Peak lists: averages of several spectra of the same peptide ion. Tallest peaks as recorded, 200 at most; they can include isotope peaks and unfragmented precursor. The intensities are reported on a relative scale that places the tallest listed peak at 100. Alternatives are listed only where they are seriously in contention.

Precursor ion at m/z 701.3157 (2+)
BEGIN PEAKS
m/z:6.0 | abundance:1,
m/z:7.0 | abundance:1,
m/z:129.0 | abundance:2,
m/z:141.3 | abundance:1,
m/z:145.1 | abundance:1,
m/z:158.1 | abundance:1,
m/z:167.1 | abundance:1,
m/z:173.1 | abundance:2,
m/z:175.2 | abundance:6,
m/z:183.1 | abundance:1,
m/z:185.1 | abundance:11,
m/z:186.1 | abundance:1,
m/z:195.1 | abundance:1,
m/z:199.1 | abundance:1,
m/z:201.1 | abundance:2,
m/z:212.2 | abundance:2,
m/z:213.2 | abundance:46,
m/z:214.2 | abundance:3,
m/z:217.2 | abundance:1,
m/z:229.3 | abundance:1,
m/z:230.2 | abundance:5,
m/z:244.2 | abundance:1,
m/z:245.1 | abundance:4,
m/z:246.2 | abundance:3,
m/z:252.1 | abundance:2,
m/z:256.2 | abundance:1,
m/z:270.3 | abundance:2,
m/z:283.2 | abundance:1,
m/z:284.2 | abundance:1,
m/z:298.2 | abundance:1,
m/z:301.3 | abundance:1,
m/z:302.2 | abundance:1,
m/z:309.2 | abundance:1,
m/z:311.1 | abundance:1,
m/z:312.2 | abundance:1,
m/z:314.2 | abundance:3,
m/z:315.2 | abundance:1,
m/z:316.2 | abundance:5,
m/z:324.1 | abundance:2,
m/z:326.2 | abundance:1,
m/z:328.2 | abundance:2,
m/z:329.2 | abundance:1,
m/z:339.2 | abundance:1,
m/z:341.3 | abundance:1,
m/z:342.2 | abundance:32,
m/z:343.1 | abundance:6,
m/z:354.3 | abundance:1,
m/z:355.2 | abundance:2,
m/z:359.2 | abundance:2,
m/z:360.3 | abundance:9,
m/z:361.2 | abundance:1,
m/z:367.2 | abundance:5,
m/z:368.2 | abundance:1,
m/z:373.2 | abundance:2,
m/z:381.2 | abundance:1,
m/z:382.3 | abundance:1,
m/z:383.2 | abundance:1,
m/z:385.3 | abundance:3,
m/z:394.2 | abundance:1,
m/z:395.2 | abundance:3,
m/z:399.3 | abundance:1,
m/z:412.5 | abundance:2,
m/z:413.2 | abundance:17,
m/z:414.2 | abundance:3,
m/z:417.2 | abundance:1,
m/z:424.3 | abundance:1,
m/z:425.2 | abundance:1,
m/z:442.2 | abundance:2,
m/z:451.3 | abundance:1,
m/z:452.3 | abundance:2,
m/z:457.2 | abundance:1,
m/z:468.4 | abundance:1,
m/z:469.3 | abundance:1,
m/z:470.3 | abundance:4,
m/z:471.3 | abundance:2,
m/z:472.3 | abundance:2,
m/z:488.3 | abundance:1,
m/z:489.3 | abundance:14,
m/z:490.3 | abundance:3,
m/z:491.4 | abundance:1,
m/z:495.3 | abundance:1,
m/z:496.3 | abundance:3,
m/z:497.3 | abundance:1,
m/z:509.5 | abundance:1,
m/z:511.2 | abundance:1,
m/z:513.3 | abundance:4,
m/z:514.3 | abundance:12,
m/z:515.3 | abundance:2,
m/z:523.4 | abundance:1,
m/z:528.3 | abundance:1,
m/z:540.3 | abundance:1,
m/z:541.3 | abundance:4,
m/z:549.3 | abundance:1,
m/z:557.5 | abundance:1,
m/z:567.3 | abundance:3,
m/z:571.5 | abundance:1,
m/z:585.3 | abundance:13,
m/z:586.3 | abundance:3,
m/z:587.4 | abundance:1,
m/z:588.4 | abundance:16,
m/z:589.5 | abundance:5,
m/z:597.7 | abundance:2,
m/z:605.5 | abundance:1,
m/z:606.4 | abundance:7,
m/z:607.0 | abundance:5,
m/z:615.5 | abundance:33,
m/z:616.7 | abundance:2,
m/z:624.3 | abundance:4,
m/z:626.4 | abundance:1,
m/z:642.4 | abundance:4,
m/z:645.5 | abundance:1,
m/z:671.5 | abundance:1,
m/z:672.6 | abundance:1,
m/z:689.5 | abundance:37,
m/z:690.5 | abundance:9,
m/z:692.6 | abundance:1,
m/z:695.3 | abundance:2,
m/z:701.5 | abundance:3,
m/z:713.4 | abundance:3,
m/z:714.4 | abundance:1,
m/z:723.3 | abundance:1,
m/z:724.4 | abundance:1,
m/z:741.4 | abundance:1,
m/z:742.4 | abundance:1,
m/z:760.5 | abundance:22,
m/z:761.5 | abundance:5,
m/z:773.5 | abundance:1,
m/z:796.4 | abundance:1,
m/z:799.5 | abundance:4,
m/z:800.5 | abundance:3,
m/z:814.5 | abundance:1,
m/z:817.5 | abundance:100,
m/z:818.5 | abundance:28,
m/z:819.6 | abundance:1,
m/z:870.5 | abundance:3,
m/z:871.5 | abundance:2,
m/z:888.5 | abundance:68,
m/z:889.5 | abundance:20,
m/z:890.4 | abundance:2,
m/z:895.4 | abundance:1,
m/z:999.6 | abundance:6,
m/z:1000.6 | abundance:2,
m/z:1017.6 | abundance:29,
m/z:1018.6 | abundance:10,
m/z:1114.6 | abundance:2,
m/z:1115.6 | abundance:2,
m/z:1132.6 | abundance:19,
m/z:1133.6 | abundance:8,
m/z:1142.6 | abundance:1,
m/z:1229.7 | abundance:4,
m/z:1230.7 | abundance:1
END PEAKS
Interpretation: GDPDEAGATVENAR
Est. probability: 99%
Modified residues: none
Bond coverage: 12 of 13
Residues the ladder does not order: G1-D2
Ions assigned: y8 at 817.5, y9 at 888.5, y6 at 689.5, y12²⁺ at 615.5, y3-H2O at 342.2, y10 at 1017.6, y8 M+1 at 818.5, y7 at 760.5, y9 M+1 at 889.5, y11 at 1132.6, y5 at 588.4, y4 at 489.3, b6 at 585.3, b5 at 514.3, y10 M+1 at 1018.6, y3 at 360.3, y6 M+1 at 690.5, y11 M+1 at 1133.6, y10-H2O at 999.6, y1 at 175.2, y7 M+1 at 761.5, b4-H2O at 367.2, y5 M+1 at 589.5, b7 at 642.4, y8-H2O at 799.5, b7-H2O at 624.3, y12 at 1229.7, b4 at 385.3, b8 at 713.4, b5-H2O at 496.3, b6-H2O at 567.3, y2 at 246.2, y4 M+1 at 490.3, b6 M+1 at 586.3, y9-H2O at 870.5, b5 M+1 at 515.3, y11-H2O at 1114.6, b8 M+1 at 714.4, b4-H2O M+1 at 368.2, y12 M+1 at 1230.7, y3 M+1 at 361.2, b5-H2O M+1 at 497.3

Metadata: The sample derives from Zea mays. Fragmentation method: HCD. Low-resolution MS/MS; allow 0.5 m/z on fragment masses.